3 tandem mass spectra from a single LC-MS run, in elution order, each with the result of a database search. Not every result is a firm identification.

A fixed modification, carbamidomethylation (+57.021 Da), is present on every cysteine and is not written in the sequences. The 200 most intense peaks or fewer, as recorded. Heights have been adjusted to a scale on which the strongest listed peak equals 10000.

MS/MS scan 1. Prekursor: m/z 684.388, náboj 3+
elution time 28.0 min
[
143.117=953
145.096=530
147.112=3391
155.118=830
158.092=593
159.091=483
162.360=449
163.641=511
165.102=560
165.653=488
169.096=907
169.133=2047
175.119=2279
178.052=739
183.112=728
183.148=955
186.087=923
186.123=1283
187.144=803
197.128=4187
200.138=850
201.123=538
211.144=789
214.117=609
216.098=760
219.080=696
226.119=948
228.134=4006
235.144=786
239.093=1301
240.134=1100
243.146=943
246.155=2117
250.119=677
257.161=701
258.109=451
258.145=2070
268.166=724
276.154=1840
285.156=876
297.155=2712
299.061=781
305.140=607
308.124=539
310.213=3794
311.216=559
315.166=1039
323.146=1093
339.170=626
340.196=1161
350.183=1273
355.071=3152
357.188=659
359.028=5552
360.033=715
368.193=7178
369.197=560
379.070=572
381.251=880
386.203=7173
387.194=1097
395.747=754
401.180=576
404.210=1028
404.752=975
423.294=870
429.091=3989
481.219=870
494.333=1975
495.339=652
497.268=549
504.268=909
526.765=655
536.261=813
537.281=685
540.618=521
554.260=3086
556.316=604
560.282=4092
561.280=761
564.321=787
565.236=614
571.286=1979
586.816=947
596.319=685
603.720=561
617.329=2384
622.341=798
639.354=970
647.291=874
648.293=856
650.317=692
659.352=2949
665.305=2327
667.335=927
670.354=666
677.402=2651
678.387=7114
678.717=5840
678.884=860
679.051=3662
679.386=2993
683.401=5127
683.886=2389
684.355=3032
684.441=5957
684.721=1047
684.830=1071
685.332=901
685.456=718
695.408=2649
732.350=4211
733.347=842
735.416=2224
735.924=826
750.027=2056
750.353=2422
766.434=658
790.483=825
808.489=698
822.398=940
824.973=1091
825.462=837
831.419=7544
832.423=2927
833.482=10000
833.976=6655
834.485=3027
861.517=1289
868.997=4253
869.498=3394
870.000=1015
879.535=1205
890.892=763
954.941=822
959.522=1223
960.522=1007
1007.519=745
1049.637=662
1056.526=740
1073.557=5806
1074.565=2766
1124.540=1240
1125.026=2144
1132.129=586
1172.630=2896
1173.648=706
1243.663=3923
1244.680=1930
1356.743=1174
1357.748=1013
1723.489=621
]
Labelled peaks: -
Shortlist: not identified

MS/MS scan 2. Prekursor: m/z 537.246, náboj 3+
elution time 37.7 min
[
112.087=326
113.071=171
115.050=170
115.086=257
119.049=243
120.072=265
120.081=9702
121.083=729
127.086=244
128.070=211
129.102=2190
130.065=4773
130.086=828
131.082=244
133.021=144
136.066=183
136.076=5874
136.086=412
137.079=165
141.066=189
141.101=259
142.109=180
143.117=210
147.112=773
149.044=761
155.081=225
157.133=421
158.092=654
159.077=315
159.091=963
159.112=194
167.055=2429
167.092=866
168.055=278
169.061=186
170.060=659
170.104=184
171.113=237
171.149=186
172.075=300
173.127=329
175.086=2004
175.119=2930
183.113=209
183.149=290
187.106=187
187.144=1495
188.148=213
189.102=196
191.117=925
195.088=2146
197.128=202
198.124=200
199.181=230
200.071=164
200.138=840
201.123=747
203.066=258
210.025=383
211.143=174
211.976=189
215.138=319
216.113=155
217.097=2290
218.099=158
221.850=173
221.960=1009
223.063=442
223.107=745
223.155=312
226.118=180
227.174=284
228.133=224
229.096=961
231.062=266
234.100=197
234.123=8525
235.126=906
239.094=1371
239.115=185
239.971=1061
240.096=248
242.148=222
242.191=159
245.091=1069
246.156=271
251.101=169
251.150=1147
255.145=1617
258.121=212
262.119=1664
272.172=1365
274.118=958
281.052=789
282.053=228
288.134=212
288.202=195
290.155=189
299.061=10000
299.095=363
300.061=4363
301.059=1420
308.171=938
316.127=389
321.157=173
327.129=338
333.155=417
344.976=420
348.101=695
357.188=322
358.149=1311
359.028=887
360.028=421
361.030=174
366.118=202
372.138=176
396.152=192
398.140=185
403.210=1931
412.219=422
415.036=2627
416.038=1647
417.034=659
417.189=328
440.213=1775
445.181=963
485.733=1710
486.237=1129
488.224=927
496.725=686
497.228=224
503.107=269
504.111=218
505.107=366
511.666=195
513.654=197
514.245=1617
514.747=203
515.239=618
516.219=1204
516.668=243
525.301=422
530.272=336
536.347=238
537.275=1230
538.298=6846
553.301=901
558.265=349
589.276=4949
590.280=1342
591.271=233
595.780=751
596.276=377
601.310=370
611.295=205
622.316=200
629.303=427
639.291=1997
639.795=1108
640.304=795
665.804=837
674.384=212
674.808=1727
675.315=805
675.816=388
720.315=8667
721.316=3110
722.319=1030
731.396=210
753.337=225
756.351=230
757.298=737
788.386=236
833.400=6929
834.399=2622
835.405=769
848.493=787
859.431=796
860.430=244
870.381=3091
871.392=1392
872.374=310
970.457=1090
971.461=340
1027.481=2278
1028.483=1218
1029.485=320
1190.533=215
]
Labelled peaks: -
Shortlist: no confident match

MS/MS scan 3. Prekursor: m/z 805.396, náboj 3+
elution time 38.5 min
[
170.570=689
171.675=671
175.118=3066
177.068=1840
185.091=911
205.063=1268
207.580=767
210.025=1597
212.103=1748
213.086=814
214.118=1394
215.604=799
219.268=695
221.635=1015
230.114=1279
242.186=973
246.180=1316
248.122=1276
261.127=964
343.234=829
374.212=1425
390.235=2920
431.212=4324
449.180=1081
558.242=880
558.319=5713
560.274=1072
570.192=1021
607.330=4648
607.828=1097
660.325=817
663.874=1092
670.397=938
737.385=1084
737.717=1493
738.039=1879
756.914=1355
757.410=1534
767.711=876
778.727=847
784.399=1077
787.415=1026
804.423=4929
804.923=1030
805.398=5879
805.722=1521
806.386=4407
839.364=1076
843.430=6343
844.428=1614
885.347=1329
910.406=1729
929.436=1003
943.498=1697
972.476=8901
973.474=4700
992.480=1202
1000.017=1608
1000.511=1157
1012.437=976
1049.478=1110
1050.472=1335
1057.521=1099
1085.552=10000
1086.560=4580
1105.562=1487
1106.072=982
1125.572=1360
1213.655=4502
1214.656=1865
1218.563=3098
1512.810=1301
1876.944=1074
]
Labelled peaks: 246.180: y2 +VK | 390.235: y4 +GS | 558.319: y6 +PA | 843.430: y9 +GNN | 972.476: y10 +E | 1085.552: y11 +L | 1213.655: y12 +K | 607.330: y12 2+ | 1000.017: y19 2+ | 1057.521: y20 2+ +D | 185.091: internal-PD-CO | 212.103: internal-NP | 213.086: internal-PD | 242.186: internal-KL | 607.828: y12 2+ iso1 | 844.428: y9 iso1 | 973.474: y10 iso1 | 1000.511: y19 2+ iso1 | 1086.560: y11 iso1 | 1214.656: y12 iso1
Shortlist:
1. MAPDNGSEIWVKLEGNNPAGSVK at M+1 [probable]

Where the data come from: Proteolysis: trypsin. Fragmentation used: HCD.